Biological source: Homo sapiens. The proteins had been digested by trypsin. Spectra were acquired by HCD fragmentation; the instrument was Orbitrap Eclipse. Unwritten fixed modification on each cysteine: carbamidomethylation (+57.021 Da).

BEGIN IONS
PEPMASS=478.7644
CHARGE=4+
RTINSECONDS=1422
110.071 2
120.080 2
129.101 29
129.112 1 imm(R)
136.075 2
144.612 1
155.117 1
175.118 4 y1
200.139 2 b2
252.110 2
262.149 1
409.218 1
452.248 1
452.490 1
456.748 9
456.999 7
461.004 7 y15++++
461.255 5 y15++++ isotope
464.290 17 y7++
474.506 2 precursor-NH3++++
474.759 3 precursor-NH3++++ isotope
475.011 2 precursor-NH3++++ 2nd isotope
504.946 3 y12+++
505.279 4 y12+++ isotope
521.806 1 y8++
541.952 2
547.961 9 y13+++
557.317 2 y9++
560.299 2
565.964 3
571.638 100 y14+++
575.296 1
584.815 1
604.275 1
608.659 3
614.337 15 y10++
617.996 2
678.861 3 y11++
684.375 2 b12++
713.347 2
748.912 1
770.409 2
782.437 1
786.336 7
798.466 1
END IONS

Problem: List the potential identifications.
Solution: AKAERENADIIREQIR, very strong, 99%